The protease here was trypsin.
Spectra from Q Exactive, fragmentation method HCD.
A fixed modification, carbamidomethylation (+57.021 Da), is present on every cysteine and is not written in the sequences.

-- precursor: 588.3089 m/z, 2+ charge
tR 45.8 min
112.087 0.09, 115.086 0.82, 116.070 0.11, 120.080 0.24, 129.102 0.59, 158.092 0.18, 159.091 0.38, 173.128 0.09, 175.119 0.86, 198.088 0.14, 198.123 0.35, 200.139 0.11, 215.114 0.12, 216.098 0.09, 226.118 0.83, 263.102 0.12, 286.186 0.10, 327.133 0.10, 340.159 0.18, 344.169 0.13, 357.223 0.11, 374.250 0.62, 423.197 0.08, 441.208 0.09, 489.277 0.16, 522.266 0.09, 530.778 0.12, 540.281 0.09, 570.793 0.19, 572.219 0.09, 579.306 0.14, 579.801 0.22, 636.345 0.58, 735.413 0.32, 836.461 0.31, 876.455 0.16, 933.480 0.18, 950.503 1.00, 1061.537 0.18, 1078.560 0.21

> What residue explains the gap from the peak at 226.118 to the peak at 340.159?
The gap comes to 114.041. The residue that fits is asparagine (N), residue mass 114.043.

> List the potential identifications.
PQNTVFDAKR (high, 99%)

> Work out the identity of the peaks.
y8 950.503, y1 175.119, b2 226.118, y3 374.250, y5 636.345, a2 198.123, y6 735.413, y7 836.461, imm. F 120.080, parent-NH3²⁺ 579.801, y9 1078.560, y8-NH3 933.480, y9-NH3 1061.537, y1-NH3 158.092, b3 340.159, y4 489.277, int. NT-H2O 198.088, parent-H2O²⁺ 579.306, int. FD 263.102, y9-H2O²⁺ 530.778, int. AK 200.139, y3-NH3 357.223, y2-NH3 286.186, int. NT 216.098, b5-H2O 522.266, b5 540.281, imm. R-NH3 112.087, b4 441.208, b4-H2O 423.197

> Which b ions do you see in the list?
b2, b3, b4 and b5.

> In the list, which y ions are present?
y1, y3, y4, y5, y6, y7, y8 and y9.

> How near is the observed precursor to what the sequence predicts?
Referenced to the computed m/z of 588.3120, the error is -5.3 ppm.